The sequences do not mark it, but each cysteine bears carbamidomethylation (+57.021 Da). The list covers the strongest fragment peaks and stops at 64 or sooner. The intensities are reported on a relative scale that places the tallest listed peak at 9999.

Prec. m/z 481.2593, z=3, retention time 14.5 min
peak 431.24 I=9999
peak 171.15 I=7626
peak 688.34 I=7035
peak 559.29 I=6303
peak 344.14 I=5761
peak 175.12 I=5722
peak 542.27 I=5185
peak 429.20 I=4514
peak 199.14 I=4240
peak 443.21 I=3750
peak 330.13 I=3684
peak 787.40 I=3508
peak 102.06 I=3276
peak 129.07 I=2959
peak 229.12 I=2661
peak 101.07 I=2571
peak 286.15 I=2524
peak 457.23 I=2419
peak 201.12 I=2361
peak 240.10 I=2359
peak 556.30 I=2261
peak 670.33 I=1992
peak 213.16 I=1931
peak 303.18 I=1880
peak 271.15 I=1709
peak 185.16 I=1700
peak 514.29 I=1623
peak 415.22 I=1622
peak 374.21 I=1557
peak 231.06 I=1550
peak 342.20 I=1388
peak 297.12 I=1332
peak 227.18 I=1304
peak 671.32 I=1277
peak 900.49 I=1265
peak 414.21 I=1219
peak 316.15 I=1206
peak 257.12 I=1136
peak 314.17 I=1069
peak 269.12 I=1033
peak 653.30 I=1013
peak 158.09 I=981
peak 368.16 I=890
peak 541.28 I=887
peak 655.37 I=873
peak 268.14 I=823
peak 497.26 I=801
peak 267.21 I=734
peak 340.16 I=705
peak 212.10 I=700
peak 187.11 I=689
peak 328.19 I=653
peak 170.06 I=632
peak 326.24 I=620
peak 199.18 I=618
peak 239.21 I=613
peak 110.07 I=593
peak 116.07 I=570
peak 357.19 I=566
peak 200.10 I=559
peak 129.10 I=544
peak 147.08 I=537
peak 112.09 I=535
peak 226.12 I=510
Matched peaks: 175.12 -> y(1) +R, 303.18 -> y(2) +Q, 374.21 -> y(3) +A, 431.24 -> y(4) +G, 559.29 -> y(5) +Q, 688.34 -> y(6) +E, 787.40 -> y(7) +V, 900.49 -> y(8) +L, 199.14 -> b(2) +VV, 314.17 -> b(3) +D, 429.20 -> b(4) +D, 655.37 -> b(6) +IL, 158.09 -> y(1)-NH3, 286.15 -> y(2)-NH3, 357.19 -> y(3)-NH3, 414.21 -> y(4)-NH3, 670.33 -> y(6)-H2O, 171.15 -> a(2), 129.07 -> int GA, 185.16 -> int LV-CO, 199.18 -> int IL-CO, 200.10 -> int AQ, 201.12 -> int DI-CO, 213.16 -> int LV, 227.18 -> int IL, 229.12 -> int DI, 231.06 -> int DD, 257.12 -> int QGA, 326.24 -> int ILV, 330.13 -> int VDD, 342.20 -> int DIL, 344.14 -> int DDI, 443.21 -> int VDDI, 457.23 -> int DDIL, 101.07 -> Imm-Q, 102.06 -> Imm-E, 112.09 -> Imm-R-NH3
Candidates:
- VVDDILVEQGAQR (confidence 99%)
Modifications: none | Molecular formula: C61H104N18O22 | Precursor mass error: -0.8 ppm | Explained intensity: 77% | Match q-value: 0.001 | Order not fixed by the main ion series: none

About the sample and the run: Proteolytic enzyme: trypsin. Spectra from Q Exactive.